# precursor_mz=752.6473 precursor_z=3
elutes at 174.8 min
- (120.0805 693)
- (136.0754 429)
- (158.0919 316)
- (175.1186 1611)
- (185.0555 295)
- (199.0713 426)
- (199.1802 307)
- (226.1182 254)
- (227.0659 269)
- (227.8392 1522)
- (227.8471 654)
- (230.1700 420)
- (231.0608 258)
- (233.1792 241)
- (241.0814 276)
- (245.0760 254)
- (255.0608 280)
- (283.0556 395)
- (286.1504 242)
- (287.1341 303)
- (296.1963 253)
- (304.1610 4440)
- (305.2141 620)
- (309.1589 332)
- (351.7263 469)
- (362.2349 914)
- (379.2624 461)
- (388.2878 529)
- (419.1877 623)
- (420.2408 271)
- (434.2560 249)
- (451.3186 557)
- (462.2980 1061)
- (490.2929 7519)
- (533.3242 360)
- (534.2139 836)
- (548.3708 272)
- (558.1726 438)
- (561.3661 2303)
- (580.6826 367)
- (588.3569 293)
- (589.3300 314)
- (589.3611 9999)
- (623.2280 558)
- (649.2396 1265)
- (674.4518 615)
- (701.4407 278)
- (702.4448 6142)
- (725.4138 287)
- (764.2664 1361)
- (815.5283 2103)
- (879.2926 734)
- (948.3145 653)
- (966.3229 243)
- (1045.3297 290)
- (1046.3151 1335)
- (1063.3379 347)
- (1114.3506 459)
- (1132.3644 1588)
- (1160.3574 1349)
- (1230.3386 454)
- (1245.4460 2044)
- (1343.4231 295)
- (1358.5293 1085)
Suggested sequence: [TMTpro]-GQVIIIS[Phospho]DS[Phospho]DDDDDER
Est. probability: 99%
PTMs: a TMTpro tag on the N-terminus, phosphorylation on S7 and phosphorylation on S9
Cleavages seen: 12 of 15
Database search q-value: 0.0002
Protein: Probable helicase senataxin (SETX, Q7Z333)
Protein positions: 1011-1026
Identified fragments:
m/z 175.1186: y_1
m/z 304.1610: y_2
m/z 419.1877: y_3
m/z 534.2139: y_4
m/z 649.2396: y_5
m/z 764.2664: y_6
m/z 879.2926: y_7
m/z 362.2349: b_1
m/z 490.2929: b_2
m/z 589.3611: b_3
m/z 702.4448: b_4
m/z 815.5283: b_5
m/z 158.0919: y_1-NH3
m/z 286.1504: y_2-H2O
m/z 287.1341: y_2-NH3
m/z 948.3145: y_8-H3PO4
m/z 1063.3379: y_9-H3PO4
m/z 1230.3386: y_10-H3PO4
m/z 1343.4231: y_11-H3PO4
m/z 462.2980: a_2
m/z 561.3661: a_3
m/z 674.4518: a_4
m/z 227.0659: int(DE-H2O)
m/z 231.0608: int(DD)
m/z 245.0760: int(DE)
m/z 305.2141: intact tag

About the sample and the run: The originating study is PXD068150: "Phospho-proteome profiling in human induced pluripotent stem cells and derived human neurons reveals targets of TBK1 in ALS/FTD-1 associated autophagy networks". Sample source (organism): Homo sapiens. Enzyme: trypsin. Fragment ions were generated by HCD.